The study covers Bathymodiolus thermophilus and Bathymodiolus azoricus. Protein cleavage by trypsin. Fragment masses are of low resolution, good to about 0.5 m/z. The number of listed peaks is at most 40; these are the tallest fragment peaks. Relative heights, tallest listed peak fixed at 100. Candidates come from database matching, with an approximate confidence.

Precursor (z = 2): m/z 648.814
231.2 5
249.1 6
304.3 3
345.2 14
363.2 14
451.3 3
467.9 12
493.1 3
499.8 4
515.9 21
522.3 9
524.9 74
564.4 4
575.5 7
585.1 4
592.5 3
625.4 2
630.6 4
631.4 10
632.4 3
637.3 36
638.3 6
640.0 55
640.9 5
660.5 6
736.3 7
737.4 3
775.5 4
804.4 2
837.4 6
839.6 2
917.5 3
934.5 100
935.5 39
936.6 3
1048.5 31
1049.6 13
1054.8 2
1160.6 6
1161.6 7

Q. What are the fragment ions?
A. 304.3 = y2 +ER; 451.3 = y3 +F; 522.3 = y4 +A; 637.3 = y5 +D; 736.3 = y6 +V; 837.4 = y7 +T; 934.5 = y8 +P; 467.9 = y8²⁺; 1048.5 = y9 +N; 524.9 = y9²⁺; 575.5 = y10²⁺ +T; 249.1 = b2 +FT; 363.2 = b3 +N; 660.5 = b6 +PTV; 775.5 = b7 +D; 917.5 = y8-NH3; 515.9 = y9-H2O²⁺; 231.2 = b2-H2O; 345.2 = b3-H2O; 640.0 = precursor-H2O²⁺; 638.3 = y5+i; 737.4 = y6+i; 935.5 = y8+i; 1049.6 = y9+i

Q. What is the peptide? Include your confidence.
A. FTNPTVDAFER (confidence 0.99)

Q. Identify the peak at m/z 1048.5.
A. That peak, m/z 1048.5, is y9: the last 9 residues (NPTVDAFER), charge 1+.

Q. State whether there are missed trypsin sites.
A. None were missed.

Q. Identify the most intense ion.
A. The ion y8 gives the peak at m/z 934.5; it corresponds to the last 8 residues (PTVDAFER), charge 1+.

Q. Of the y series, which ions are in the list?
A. y2, y3, y4, y5, y6, y7, y8, y9 and y10.